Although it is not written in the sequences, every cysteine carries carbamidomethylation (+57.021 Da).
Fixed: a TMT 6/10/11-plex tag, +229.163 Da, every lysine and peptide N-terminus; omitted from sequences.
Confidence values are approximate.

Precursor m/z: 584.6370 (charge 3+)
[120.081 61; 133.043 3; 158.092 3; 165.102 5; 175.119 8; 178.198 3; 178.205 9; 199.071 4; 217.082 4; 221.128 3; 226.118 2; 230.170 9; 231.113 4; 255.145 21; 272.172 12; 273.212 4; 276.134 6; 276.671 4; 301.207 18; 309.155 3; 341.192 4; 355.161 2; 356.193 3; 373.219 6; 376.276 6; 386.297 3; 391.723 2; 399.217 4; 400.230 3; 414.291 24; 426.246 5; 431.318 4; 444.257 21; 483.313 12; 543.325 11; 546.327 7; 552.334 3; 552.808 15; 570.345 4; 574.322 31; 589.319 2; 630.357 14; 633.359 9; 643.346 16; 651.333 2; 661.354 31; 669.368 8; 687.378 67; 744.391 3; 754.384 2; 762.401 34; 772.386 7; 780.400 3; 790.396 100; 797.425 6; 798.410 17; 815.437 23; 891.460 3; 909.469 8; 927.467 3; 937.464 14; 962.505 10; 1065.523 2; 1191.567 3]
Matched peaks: 175.119 y(1) +R, 272.172 y(2) +P, 373.219 y(3) +T, 444.257 y(4) +A, 543.325 y(5) +V, 630.357 y(6) +S, 687.378 y(7) +G, 815.437 y(8) +Q, 962.505 y(9) +F, 301.207 b(1) +A, 414.291 b(2) +L, 574.322 b(3) +C, 661.354 b(4) +S, 790.396 b(5) +E, 937.464 b(6) +F, 1065.523 b(7) +Q, 158.092 y(1)-NH3, 255.145 y(2)-NH3, 356.193 y(3)-NH3, 426.246 y(4)-H2O, 669.368 y(7)-H2O, 797.425 y(8)-H2O, 798.410 y(8)-NH3, 399.217 y(8)-H2O 2+, 643.346 b(4)-H2O, 772.386 b(5)-H2O, 1191.567 b(9)-H2O, 273.212 a(1), 386.297 a(2), 546.327 a(3), 633.359 a(4), 762.401 a(5), 909.469 a(6), 199.071 internal-SE-H2O, 217.082 internal-SE, 276.134 internal-FQ, 120.081 immonium F, 133.043 immonium C(cam), 230.170 intact tag
Sequence: ALCSEFQGSVATPR (prob. 99%)
Intensity explained: 85%; Backbone bonds with an ion: 13 of 13; Taxon: Mus musculus; Precursor neutral mass: 1750.889 Da; Order not fixed by the main ion series: none

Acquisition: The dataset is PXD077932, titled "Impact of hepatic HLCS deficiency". The origin of the sample is Mus musculus. Conditions of this sample: run type: fraction series; material: liver; genotype: Hlcs floxed; time: 24 h fasted; tmt mix: eGFP-injected control and iCre-injected Hlcs liver knockout; fraction: 13. Protease: trypsin. Acquisition details: instrument Orbitrap Fusion Lumos, fragmentation HCD.